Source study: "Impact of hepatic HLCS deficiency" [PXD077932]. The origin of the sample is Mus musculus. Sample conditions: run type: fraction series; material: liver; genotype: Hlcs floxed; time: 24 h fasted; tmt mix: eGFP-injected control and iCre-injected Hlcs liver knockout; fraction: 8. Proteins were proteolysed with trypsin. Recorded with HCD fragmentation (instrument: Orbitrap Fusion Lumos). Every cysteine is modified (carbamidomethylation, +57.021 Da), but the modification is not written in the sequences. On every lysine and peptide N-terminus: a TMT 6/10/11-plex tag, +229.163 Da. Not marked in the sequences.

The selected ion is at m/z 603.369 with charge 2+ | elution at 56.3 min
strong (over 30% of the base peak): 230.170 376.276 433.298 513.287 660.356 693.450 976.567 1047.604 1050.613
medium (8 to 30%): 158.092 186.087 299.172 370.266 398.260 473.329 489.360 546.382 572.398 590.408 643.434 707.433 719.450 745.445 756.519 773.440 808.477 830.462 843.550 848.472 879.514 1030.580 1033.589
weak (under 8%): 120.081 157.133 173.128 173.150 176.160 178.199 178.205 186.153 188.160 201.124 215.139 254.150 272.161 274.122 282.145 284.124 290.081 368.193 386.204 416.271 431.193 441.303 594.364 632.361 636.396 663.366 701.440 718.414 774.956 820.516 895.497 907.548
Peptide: PADFIGK
Conf.: probable, 90%
Monoisotopic mass: 1204.7222 Da
Observed mass: 1204.723 Da
Fragment ions: y1+ (376.276), y2+ (433.298), y3+ (546.382), y4+ (693.450), y5+ (808.477), y6+ (879.514), b2+ (398.260), b3+ (513.287), b4+ (660.356), b5+ (773.440), b6+ (830.462), y2-NH3+ (416.271), a2+ (370.266), a4+ (632.361), a5+ (745.445), parent-H2O++ (594.364), F immonium (120.081), cleaved tag (230.170)